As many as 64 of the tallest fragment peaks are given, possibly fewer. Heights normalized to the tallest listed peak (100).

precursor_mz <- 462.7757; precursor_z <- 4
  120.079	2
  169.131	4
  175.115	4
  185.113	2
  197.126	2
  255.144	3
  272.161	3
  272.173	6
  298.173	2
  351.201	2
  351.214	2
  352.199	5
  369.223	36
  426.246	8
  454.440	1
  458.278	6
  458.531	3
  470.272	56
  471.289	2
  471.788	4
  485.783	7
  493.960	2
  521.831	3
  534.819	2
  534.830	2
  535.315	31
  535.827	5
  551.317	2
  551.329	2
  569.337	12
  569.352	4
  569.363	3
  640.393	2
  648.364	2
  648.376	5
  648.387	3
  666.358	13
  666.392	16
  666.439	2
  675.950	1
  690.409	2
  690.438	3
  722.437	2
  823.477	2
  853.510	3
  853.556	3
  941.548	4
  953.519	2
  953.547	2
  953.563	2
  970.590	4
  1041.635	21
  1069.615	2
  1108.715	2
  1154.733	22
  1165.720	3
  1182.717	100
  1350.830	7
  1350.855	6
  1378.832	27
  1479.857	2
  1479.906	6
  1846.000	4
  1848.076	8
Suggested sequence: APRQLRTFVLPVTPPR
Est. probability: 99%
Mass error: -8.5 ppm
From protein: Intercellular adhesion molecule 3 (ICAM3, P32942)
Position in protein: 209-224
Order not fixed by the main ion series: A1-R6
Fragment ions:
120.079 → F immonium
169.131 → int PV-28
175.115 → y1
185.113 → y3(2+)
197.126 → int PV
255.144 → y2-17
272.173 → y2
298.173 → int PVT
351.214 → y3-18
352.199 → y3-17
369.223 → y3
458.278 → p-18(4+)
458.531 → p-17(4+)
470.272 → y4
485.783 → b8(2+)
493.960 → b13(3+)
535.315 → b9(2+)
551.329 → y5-18
569.337 → y5
640.393 → b11(2+)
648.387 → y6-18
666.392 → y6
722.437 → b6
823.477 → b7
953.519 → b8-17
970.590 → b8
1041.635 → a9
1069.615 → b9
1165.720 → b10-17
1182.717 → b10
1350.830 → a12
1378.832 → b12
1479.857 → b13
1848.076 → p

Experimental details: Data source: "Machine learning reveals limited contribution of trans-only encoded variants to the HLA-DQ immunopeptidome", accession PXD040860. The sample was prepared from Homo sapiens. Conditions of this sample: run type: fraction series; strain: IHW09060; material: HLA-homozygous B lymphoblastoid cells; medium: RPMI with 15% fetal bovine serum and sodium pyruvate; extract: HLA-DQ-bound peptides (SPVL3 antibody affinity eluate); fraction: RP-HPLC fraction 22. Sample preparation did not include digestion with a protease. Instrument | TripleTOF 5600.